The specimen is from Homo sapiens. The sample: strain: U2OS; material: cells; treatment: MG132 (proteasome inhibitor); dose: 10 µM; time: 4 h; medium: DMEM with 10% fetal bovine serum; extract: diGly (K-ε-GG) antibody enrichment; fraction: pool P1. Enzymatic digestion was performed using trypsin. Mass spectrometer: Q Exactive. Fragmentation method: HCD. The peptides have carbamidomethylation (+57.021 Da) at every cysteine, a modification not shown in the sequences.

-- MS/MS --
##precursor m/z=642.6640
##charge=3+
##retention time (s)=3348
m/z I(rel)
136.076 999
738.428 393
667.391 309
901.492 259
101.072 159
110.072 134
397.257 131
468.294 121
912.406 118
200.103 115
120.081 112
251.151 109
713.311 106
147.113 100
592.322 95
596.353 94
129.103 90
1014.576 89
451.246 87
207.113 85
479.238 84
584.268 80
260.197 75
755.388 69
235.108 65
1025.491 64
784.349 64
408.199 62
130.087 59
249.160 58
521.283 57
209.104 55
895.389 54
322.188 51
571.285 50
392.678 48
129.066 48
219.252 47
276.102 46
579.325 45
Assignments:
147.113	y1+
260.197	y2+
397.257	y3+
468.294	y4+
596.353	y5+
667.391	y6+
738.428	y7+
901.492	y8+
451.246	y8++
1014.576	y9+
584.268	b4+
713.311	b5+
784.349	b6+
392.678	b6++
912.406	b7+
1025.491	b8+
129.103	y1-H2O+
130.087	y1-NH3+
579.325	y5-NH3+
895.389	b7-NH3+
200.103	internal AQ
207.113	internal YA-CO
209.104	internal AH
235.108	internal YA
251.151	internal HL
322.188	internal AHL
408.199	internal AQAH
571.285	internal K[GG]EAQ
101.072	Q immonium
110.072	H immonium
136.076	Y immonium
Leading candidate: [Gln->pyro-Glu]-QETK[GG]EAQLYAAQAHLK
Probability: 0.99
Modifications: cyclisation to pyroglutamate on the N-terminus and a diglycine remnant of ubiquitin on K4
Formula: C84H132N24O28
Calculated monoisotopic mass: 1924.9643 Da
Error: +3.1 ppm
Cleavages seen: 12 of 15